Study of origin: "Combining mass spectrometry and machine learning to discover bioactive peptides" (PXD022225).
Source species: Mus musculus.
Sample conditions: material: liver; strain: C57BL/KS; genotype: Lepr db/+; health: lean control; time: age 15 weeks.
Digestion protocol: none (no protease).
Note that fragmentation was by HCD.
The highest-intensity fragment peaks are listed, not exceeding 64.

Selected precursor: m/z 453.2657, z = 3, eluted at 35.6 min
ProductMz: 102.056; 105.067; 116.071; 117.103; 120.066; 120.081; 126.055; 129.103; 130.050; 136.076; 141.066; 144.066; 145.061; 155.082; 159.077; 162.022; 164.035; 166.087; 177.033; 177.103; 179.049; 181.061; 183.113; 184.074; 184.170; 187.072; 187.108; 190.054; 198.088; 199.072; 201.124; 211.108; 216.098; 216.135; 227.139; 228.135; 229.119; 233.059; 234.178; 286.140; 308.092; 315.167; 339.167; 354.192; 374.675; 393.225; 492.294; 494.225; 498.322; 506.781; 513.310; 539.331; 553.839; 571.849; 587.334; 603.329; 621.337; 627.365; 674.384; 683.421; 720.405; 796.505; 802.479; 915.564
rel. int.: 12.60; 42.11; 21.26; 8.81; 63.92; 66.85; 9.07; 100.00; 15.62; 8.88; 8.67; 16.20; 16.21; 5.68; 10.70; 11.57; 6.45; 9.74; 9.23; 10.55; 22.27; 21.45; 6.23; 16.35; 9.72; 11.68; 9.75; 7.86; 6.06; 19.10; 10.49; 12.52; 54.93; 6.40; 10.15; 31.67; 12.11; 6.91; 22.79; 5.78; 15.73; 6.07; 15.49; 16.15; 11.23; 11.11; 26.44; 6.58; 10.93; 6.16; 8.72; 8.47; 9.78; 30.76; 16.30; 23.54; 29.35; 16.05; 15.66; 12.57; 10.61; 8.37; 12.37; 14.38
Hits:
1. SQVQLKGRDLLT | near certain, 99%
Modified residues: none
Molecular formula: C58H104N18O19
Mass error: +2.0 ppm
Matched intensity: 24%
Backbone bonds with an ion: 7 of 11
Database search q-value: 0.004
Measured neutral mass: 1356.775 Da
Order not fixed by the main ion series: S1-Q2, G7-D9
What each peak is: 120.07 -> y1, 674.38 -> y6, 802.48 -> y7, 915.56 -> y8, 571.85 -> y10++, 216.10 -> b2, 315.17 -> b3, 506.78 -> b9++, 102.06 -> y1-H2O, 513.31 -> y9-H2O++, 627.37 -> y11-NH3++, 198.09 -> b2-H2O, 199.07 -> b2-NH3